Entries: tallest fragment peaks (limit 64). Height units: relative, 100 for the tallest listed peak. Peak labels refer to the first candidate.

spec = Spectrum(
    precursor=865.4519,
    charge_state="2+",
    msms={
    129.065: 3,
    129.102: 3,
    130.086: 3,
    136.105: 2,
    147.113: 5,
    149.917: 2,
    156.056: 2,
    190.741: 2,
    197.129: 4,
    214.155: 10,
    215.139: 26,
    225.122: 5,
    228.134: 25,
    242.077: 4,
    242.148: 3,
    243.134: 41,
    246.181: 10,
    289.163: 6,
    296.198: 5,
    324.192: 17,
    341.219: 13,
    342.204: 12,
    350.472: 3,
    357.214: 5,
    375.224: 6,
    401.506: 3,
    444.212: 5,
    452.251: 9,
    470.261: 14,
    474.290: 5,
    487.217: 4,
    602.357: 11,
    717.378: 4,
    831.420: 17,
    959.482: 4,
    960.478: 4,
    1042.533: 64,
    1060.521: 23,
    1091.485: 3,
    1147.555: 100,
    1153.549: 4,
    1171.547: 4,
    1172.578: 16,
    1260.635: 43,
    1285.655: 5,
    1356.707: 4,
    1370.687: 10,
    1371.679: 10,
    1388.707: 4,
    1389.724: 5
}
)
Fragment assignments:
ion	m/z
y1	147.113
y2	246.181
y3	375.224
y4	474.290
y5	602.357
y6	717.378
y7	831.420
y8	959.482
y9	1060.521
y10	1147.555
y11	1260.635
y12	1388.707
b2	243.134
b3	342.204
b4	470.261
y1-H2O	129.102
y1-NH3	130.086
y3-H2O	357.214
y9-H2O	1042.533
y12-H2O	1370.687
y12-NH3	1371.679
b2-H2O	225.122
b3-H2O	324.192
b4-H2O	452.251
a2	215.139
internal QI-CO	214.155
internal VQ	228.134
internal QI	242.148
internal LVQ	341.219
y8 isotope	960.478
Call: ELVQISTQNDQVEVK
Match probability: 99%
PTMs: none; Precursor error: -0.1 ppm; Matched intensity: 86%; Protein: DNA ligase 1 isoform X1 (LOC113501346, A0A7E5WDK9); Protein's organism: Trichoplusia ni; Observed mass: 1728.889 Da; Order not shown by the fragments: E1-L2

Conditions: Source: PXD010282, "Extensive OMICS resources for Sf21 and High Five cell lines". The study's record names Spodoptera frugiperda and Trichoplusia ni. Sample conditions: strain: High Five; material: cells; extract: tryptic peptides, high pH reversed-phase prefractionated; method: MaxQuant Andromeda peak list, HCD FTMS. Cleaved with trypsin. The peak lists were processed by MaxQuant, which moves fragments of known charge to their 1+ m/z.